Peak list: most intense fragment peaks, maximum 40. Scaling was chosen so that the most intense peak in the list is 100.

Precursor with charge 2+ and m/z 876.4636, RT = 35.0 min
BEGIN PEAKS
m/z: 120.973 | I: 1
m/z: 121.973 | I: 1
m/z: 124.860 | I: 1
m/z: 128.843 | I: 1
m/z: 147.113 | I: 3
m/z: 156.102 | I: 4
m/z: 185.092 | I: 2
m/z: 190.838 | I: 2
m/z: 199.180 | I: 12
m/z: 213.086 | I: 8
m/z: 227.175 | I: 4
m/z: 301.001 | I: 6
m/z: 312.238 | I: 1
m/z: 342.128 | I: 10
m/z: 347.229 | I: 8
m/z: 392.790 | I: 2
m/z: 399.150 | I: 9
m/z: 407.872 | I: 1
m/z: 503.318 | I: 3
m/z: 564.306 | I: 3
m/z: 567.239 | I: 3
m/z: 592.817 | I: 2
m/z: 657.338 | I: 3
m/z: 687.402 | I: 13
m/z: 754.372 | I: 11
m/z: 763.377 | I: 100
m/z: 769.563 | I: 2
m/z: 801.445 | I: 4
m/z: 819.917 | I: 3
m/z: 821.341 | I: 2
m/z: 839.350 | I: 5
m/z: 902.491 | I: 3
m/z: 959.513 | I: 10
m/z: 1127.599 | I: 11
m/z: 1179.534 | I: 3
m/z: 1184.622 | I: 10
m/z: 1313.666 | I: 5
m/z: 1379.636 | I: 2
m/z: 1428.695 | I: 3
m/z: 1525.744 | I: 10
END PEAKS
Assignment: IIPDEGPAGTNPSGVK[Lactyl]K, strong, 90%
Modified residues: lactylation on K16; Elemental formula: C76H126N20O27; Precursor error: +1.4 ppm; Matched intensity: 88%; Bonds covered: 13 of 16; Precursor neutral mass: 1750.913 Da; Order taken from the database: P7-A8, P12-S13, G14-V15
Assigned peaks: 147.11 [y1], 347.23 [y2], 503.32 [y4], 687.40 [y6], 801.45 [y7], 902.49 [y8], 959.51 [y9], 1127.60 [y11], 564.31 [y11++], 1184.62 [y12], 592.82 [y12++], 1313.67 [y13], 657.34 [y13++], 1428.70 [y14], 1525.74 [y15], 763.38 [y15++], 819.92 [y16++], 227.18 [b2], 754.37 [y15-H2O++], 199.18 [a2], 185.09 [internal-PS], 213.09 [internal-PD], 342.13 [internal-PDE], 399.15 [internal-PDEG], 567.24 [internal-PDEGPA]

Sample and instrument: Taxon: Frankliniella sp. BIOUG14947-G11. Whole thrips ground in liquid nitrogen, urea lysis, TCA precipitation, trypsin digestion, anti-L-lactyllysine antibody immunoaffinity enrichment; nanoLC reversed-phase C18, 60 min gradient, Orbitrap data-dependent MS/MS (HCD). Digested with trypsin. Instrument: Q Exactive HF, HCD.